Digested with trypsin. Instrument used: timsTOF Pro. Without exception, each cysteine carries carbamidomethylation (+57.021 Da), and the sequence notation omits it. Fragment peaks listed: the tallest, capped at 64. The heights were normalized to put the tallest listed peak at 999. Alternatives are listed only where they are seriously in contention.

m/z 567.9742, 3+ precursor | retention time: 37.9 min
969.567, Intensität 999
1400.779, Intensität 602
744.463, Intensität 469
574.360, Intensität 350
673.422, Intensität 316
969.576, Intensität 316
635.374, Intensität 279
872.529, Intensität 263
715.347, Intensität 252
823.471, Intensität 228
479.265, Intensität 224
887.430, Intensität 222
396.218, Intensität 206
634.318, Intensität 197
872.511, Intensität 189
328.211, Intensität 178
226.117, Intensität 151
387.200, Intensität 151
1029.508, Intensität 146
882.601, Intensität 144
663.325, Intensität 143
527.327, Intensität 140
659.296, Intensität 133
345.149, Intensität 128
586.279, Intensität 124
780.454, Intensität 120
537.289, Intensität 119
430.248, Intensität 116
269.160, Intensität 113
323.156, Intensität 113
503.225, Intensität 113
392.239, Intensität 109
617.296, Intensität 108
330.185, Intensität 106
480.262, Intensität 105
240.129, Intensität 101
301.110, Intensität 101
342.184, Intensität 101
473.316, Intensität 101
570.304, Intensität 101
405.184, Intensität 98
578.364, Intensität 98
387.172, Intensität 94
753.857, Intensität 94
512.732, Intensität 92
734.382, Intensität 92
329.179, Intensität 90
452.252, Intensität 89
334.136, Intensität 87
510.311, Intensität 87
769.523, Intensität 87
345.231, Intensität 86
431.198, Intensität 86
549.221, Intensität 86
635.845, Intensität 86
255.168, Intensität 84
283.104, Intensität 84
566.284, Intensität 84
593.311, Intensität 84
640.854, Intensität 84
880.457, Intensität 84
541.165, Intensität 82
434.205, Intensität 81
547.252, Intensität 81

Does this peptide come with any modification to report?
No.

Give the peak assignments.
- 226.12: int. APG
- 328.21: y7-H2O++
- 334.14: b3+
- 387.17: b4-H2O+
- 405.18: b4+
- 473.32: y5+
- 549.22: b6+
- 574.36: y6+
- 640.85: y15-NH3++
- 673.42: y7+
- 715.35: b8-H2O+
- 744.46: y8+
- 872.53: y10+
- 887.43: b10+
- 969.58: y11+
- 1029.51: b12+

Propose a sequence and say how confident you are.
FGEAGSLAPGAAVTVAGVK (prob. 0.99)